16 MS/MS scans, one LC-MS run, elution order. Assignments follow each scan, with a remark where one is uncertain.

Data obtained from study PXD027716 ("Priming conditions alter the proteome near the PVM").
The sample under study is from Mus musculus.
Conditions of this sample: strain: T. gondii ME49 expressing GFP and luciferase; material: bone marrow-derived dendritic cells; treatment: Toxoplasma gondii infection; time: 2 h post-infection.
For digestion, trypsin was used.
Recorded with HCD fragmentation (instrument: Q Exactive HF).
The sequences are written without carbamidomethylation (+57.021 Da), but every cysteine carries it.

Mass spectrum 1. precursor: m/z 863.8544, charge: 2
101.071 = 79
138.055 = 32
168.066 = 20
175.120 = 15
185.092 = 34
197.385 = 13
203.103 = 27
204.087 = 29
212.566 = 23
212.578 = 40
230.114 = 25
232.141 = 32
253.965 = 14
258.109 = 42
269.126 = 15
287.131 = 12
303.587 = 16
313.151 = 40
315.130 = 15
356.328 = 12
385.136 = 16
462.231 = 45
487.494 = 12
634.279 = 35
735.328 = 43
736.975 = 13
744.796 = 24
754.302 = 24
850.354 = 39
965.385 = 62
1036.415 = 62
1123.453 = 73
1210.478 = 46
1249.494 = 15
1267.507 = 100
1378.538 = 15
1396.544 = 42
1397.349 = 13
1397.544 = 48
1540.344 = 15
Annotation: immonium Q (101.071), y1 (175.120), b2-18 (185.092), b2 (203.103), internal-TQ (230.114), y2 (232.141), internal-QE (258.109), b3-18 (313.151), internal-QEG (315.130), y4 (462.231), y6 (634.279), y7 (735.328), y15-17^2+ (754.302), y8 (850.354), y9 (965.385), y10 (1036.415), y11 (1123.453), y12 (1210.478), y13-18 (1249.494), y13 (1267.507), y14-18 (1378.538), y14 (1396.544), y14 isotope (1397.544)
Proposed peptides:
1. TTQEGSSADDTGDTEGR [0.99]
Protein match: Transcriptional regulator ATRX (Atrx, Q61687)
Organism: Mus musculus
Precursor neutral mass: 1725.694 Da

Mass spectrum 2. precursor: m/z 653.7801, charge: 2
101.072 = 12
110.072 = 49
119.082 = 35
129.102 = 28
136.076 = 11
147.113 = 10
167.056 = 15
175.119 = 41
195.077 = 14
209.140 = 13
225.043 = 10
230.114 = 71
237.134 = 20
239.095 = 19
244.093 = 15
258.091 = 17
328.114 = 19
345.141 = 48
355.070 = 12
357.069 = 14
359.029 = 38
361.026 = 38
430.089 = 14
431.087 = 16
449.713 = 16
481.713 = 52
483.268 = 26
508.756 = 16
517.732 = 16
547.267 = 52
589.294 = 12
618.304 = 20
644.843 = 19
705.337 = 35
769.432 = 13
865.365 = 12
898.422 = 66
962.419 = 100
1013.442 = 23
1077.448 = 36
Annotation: immonium Q (101.072), y1 (175.119), b2 (230.114), internal-QD (244.093), internal-PC (258.091), b3-17 (328.114), b3 (345.141), y8-64^2+ (449.713), y8^2+ (481.713), y4-64 (483.268), y4 (547.267), y5 (618.304), y6 (705.337), y7 (865.365), y8-64 (898.422), y8 (962.419), y9-64 (1013.442), y9 (1077.448)
Proposed peptides:
1. TQDPCSAPQM[Oxidation]R [0.99]
Protein match: Utrophin (Utrn, E9Q6R7)
Organism: Mus musculus
Precursor neutral mass: 1305.546 Da

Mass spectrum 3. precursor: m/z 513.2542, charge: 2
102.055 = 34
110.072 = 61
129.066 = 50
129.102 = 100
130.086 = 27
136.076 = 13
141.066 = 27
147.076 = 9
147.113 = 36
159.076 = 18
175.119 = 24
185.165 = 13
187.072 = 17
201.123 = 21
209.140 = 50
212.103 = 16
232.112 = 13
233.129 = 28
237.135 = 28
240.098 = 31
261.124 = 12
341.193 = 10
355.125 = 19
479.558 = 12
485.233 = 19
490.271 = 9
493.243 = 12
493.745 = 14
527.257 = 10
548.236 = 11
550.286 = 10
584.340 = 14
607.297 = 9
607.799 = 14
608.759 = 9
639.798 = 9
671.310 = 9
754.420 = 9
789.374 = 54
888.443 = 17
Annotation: immonium E (102.055), immonium H (110.072), y1 (175.119), a2 (209.140), b2 (237.135), y7 (789.374), y8 (888.443)
Proposed peptides:
1. HVAALDEDR [0.90]
Protein match: Hexokinase-3 (Hk3, Q3TRM8)
Organism: Mus musculus
Precursor neutral mass: 1024.494 Da
Probable co-eluting peptide: ADPYTADEGSGEGHK, charge 3, m/z 511.89; its peaks: y1 (147.113), b2 (187.072), y3 (341.193), y5 (527.257), b5 (548.236), y7 (671.310)

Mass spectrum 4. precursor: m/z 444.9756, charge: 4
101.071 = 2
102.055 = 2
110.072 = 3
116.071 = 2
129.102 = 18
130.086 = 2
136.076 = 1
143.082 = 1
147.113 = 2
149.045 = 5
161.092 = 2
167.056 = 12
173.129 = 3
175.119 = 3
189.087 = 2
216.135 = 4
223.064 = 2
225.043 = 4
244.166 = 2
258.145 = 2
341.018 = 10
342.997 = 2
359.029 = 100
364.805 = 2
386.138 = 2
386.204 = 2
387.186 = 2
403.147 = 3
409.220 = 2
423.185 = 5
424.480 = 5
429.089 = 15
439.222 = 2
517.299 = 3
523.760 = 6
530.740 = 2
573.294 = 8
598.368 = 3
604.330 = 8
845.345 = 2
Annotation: immonium Q (101.071), immonium E (102.055), y1-18 (129.102), y1-17 (130.086), y1 (147.113), b2 (216.135), y2-18 (258.145), y3-18 (386.204), y3-17 (387.186), y4 (517.299), b9^2+ (530.740), y5 (604.330)
Proposed peptides:
1. SKPM[Oxidation]KEDNNLSLQEK [0.90]
Protein match: Ras GTPase-activating-like protein IQGAP1 (Iqgap1, Q9JKF1)
Organism: Mus musculus
Precursor neutral mass: 1775.873 Da

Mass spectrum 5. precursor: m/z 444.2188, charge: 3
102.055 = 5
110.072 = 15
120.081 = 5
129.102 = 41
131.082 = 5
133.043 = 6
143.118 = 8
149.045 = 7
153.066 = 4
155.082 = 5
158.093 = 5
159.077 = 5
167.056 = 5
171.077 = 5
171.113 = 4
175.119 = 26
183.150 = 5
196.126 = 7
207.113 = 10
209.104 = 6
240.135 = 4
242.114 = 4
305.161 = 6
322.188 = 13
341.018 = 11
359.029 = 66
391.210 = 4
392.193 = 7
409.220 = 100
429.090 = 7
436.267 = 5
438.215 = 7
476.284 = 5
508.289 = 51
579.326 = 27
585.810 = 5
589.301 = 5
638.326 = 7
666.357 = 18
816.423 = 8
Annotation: immonium E (102.055), a1 (133.043), y1-17 (158.093), y1 (175.119), prec-18^3+ (438.215), y4 (476.284), y10^2+ (585.810), y7 (816.423)
Proposed peptides:
1. CPEKPENSLTR [0.90]
Protein match: Type II inositol 1,4,5-trisphosphate 5-phosphatase (Inpp5b, Q8K337)
Organism: Mus musculus
Precursor neutral mass: 1329.635 Da
Probable co-eluting peptide: KVAHSDKPGSTSAVSFR, charge 4, m/z 444.24; its peaks: y2 (322.188), y3 (409.220), b4 (436.267), y4 (508.289), y5 (579.326), b6 (638.326), y6 (666.357)

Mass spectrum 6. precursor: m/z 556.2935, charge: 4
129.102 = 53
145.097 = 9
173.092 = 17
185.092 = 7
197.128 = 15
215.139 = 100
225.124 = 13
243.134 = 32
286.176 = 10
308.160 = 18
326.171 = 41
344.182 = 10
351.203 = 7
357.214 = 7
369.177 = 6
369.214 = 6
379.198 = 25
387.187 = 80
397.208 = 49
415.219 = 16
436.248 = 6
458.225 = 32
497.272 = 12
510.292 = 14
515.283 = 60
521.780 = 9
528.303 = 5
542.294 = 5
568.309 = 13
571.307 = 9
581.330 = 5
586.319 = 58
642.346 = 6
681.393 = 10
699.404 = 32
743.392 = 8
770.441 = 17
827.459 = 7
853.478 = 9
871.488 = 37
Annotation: y1-18 (129.102), y6^2+ (357.214)
Proposed peptides:
1. KRPHASVGTHGYM[Oxidation]APEVLQK [0.60]
Precursor neutral mass: 2221.145 Da

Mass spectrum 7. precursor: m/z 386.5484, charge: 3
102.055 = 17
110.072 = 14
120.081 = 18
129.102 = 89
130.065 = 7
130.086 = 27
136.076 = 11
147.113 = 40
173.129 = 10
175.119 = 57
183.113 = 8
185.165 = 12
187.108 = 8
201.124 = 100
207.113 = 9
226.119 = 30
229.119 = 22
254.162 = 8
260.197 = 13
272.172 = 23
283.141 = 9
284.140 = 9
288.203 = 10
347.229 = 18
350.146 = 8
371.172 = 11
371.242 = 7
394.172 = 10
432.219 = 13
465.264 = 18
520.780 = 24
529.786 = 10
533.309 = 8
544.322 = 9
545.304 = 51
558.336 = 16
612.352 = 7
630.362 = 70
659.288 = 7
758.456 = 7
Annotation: immonium E (102.055), y1-18 (129.102), y1-17 (130.086), y1 (147.113), a2 (201.124), b2 (229.119), y2 (260.197), internal-PW (284.140), y3 (347.229), internal-PWS (371.172), y8^2+ (465.264), y9-18^2+ (520.780), y9^2+ (529.786), y4 (533.309), y5-18 (612.352), y5 (630.362), y6 (758.456)
Proposed peptides:
1. VEGNKPWSLK [0.99]
Protein match: Intermembrane lipid transfer protein VPS13C (Vps13c, Q8BX70)
Organism: Mus musculus
Precursor neutral mass: 1156.623 Da

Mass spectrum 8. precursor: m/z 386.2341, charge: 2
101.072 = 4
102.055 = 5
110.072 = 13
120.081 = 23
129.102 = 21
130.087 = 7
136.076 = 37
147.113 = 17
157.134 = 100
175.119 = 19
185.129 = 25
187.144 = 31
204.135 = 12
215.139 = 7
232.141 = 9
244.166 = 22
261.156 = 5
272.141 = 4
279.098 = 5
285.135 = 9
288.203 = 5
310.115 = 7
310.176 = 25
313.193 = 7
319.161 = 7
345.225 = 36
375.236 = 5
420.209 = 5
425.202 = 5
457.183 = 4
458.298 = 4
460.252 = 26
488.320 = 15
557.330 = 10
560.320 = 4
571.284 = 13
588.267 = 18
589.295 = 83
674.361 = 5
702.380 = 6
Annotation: immonium E (102.055), y1-18 (129.102), y1-17 (130.087), y1 (147.113), a2 (187.144), b2 (215.139), y2 (244.166), y5 (557.330)
Proposed peptides:
1. TLEALPK [0.90]
Precursor neutral mass: 770.454 Da
Probable co-eluting peptide: ALEDLGR, charge 2, m/z 387.21; its peaks: y1 (175.119), b2 (185.129), y2 (232.141), y3 (345.225), y4 (460.252), y5 (589.295), y6 (702.380)

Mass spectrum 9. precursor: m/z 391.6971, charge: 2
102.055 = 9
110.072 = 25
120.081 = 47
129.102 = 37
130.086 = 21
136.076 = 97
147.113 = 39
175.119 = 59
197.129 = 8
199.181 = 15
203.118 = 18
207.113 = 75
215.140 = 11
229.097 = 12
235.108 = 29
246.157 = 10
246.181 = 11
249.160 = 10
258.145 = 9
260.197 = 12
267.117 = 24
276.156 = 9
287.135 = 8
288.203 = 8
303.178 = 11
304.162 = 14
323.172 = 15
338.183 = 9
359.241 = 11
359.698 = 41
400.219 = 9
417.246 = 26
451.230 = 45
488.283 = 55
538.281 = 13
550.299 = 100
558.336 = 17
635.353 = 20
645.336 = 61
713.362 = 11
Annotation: immonium F (120.081), y1-18 (129.102), y1-17 (130.086), y1 (147.113), y2-17 (258.145), a2 (267.117), prec-64^2+ (359.698), y4-17 (400.219), y4 (417.246), y5 (488.283), y6 (635.353)
Proposed peptides:
1. M[Oxidation]FAAAQK [0.99]
Protein match: Midasin (Mdn1, A2ANY6)
Organism: Mus musculus
Precursor neutral mass: 781.380 Da

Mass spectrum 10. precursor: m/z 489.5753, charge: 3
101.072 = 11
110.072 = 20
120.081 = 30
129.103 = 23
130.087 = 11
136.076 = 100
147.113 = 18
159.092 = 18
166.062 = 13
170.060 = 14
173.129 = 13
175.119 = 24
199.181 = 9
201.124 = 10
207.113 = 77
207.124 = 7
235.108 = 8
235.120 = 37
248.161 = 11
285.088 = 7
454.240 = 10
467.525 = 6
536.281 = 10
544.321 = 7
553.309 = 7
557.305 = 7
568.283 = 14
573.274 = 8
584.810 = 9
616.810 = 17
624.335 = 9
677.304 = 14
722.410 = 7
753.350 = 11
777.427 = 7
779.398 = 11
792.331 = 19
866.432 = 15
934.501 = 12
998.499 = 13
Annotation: immonium Q (101.072), immonium H (110.072), immonium F (120.081), y1-18 (129.103), y1-17 (130.087), immonium Y (136.076), y1 (147.113), a2 (207.113), internal-PH-28 (207.124), b2 (235.108), internal-PH (235.120), y2 (248.161), y9-64^2+ (536.281), y9^2+ (568.283), y10-64^2+ (584.810), y10^2+ (616.810), y5 (624.335), y8-64 (934.501), y8 (998.499)
Proposed peptides:
1. AYPHNLM[Oxidation]TFQTK [0.99]
Protein match: Translocating chain-associated membrane protein 1 (Tram1, Q91V04)
Organism: Mus musculus
Precursor neutral mass: 1465.704 Da

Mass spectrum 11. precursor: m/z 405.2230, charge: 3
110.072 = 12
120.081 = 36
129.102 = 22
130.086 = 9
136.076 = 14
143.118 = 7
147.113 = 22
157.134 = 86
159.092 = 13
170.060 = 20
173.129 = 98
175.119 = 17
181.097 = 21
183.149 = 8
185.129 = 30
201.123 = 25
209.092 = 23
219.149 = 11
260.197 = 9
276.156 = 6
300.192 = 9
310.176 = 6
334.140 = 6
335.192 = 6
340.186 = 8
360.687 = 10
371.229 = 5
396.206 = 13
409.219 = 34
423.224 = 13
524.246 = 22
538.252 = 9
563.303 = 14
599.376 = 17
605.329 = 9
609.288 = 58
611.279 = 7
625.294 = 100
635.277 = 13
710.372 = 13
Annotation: y1-18 (129.102), y1-17 (130.086), y1 (147.113), a3 (276.156)
Proposed peptides:
1. TTTASPRTPGPK [0.60]
Precursor neutral mass: 1212.647 Da

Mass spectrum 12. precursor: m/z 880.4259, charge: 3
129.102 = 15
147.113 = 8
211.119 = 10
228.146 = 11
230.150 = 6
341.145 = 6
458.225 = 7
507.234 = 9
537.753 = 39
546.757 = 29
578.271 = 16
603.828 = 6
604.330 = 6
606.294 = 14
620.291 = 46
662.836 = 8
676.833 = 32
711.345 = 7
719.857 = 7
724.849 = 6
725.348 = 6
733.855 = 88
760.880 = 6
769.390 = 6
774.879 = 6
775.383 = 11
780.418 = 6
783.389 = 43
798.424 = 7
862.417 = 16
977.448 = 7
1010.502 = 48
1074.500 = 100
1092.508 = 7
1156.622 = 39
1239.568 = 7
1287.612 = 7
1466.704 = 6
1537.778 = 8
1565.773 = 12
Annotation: b2-17 (211.119), b2 (228.146), internal-PDQ (341.145), y4 (507.234), y10^2+ (537.753), b10^2+ (546.757), y5 (578.271), b11^2+ (620.291), b12^2+ (676.833), b13-18^2+ (724.849), b13-17^2+ (725.348), b13^2+ (733.855), b14-17^2+ (774.879), b7 (775.383), b14^2+ (783.389), y8-64 (798.424), b8 (862.417), y9 (977.448), y10-64 (1010.502), y10 (1074.500), b10 (1092.508), b11 (1239.568), y12 (1287.612), b13 (1466.704), a14 (1537.778), b14 (1565.773)
Proposed peptides:
1. ARPPSEHSTEFLNVPDQGVAGM[Oxidation]QR [0.90]
Protein match: Unconventional myosin-If (Myo1f, P70248)
Organism: Mus musculus
Precursor neutral mass: 2638.256 Da

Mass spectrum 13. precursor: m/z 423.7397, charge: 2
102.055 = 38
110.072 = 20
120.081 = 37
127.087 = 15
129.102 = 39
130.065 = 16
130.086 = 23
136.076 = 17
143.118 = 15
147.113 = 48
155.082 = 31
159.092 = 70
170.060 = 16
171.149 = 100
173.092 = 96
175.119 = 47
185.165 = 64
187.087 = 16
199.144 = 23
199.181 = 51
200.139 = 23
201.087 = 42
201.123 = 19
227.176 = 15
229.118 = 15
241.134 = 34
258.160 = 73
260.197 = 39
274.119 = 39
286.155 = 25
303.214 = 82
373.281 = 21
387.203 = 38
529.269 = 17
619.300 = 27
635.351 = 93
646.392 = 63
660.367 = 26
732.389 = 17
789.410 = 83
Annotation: immonium E (102.055), y1-18 (129.102), y1-17 (130.086), y1 (147.113), immonium W (159.092), a2 (173.092), b2 (201.087), y2 (260.197), y3 (373.281), internal-SWL (387.203), y5 (646.392)
Proposed peptides:
1. AESWLLK [0.99]
Protein match: ATP-dependent RNA helicase DHX58 (Dhx58, Q99J87)
Organism: Mus musculus
Precursor neutral mass: 845.465 Da

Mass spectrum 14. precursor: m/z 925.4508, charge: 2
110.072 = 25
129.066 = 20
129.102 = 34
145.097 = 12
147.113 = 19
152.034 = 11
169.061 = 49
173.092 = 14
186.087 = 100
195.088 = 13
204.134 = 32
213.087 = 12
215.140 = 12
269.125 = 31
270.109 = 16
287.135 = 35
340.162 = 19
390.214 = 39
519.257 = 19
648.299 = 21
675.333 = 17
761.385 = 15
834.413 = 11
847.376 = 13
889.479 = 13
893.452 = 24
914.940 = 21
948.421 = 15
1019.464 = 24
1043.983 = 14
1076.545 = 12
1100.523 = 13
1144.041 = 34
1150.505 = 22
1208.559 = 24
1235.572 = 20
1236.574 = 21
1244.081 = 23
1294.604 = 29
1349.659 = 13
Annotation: immonium H (110.072), y1-18 (129.102), y1 (147.113), b2 (195.088), prec-64^2+ (893.452)
Proposed peptides:
1. HGM[Oxidation]EATFLAM[Oxidation]LGLQGNK [0.55]
2. KLGSGQFGEVWMGYYK [0.05]
The evidence is split between these peptides.
Precursor neutral mass: 1848.887 Da
Probable co-eluting peptide: GQTAESLEEHNLDICADKIEEWGK, charge 3, m/z 924.77; its peaks: b2 (186.087), y2 (204.134), b3 (287.135), y3 (390.214), y4 (519.257), y5 (648.299), y6 (761.385), y7 (889.479), y10 (1235.572)

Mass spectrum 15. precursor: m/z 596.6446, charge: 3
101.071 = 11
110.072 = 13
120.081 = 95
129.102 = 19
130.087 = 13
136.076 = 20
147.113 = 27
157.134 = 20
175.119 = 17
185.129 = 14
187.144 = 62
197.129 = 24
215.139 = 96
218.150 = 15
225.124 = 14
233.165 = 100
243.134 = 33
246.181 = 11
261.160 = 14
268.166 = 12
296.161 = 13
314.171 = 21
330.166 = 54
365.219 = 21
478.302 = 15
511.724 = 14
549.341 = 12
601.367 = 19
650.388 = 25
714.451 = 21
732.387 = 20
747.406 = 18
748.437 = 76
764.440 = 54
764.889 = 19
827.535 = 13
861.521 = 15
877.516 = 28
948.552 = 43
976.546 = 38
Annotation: immonium Q (101.071), immonium H (110.072), immonium F (120.081), y1-18 (129.102), y1-17 (130.087), immonium Y (136.076), y1 (147.113), a2 (233.165), y2 (246.181), b2 (261.160)
Proposed peptides:
1. FIPSQHYVYM[Oxidation]FLVK [0.60]
Precursor neutral mass: 1786.912 Da
Probable co-eluting peptide: TLDLPIYVTR, charge 2, m/z 595.84; its peaks: y1 (175.119), b2 (215.139), b3 (330.166), y6 (748.437), y7 (861.521), y8 (976.546)

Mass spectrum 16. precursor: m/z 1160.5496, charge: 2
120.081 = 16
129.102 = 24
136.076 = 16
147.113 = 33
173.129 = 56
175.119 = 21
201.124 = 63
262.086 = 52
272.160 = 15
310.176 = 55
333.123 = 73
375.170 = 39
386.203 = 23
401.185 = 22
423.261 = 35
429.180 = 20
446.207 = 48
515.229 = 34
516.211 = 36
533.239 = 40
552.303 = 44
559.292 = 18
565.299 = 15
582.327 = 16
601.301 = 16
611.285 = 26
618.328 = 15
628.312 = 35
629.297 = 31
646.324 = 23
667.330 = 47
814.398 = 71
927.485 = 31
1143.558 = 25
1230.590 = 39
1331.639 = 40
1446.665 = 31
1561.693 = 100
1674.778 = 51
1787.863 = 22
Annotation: immonium F (120.081), y1-18 (129.102), immonium Y (136.076), y1 (147.113), a2 (173.129), b2 (201.124), internal-NM[Oxidation] (262.086), b3 (272.160), y2 (310.176), internal-ANM[Oxidation] (333.123), internal-NM[Oxidation]L (375.170), b4 (386.203), y3 (423.261), internal-ANM[Oxidation]L (446.207), b5-18 (515.229), b5-17 (516.211), b5 (533.239), y4 (552.303), b6-64 (582.327), a6 (618.328), b6-18 (628.312), b6-17 (629.297), b6 (646.324), y5 (667.330), y6 (814.398), y7 (927.485), y9 (1143.558), y10 (1230.590), y11 (1331.639), y12 (1446.665), y13 (1561.693), y14 (1674.778), y15 (1787.863)
Proposed peptides:
1. TVANM[Oxidation]LIDDTSSEIFDELYK [0.99]
Protein match: Tumor necrosis factor alpha-induced protein 8-like protein 3 (Tnfaip8l3, Q3TBL6)
Organism: Mus musculus
Precursor neutral mass: 2319.085 Da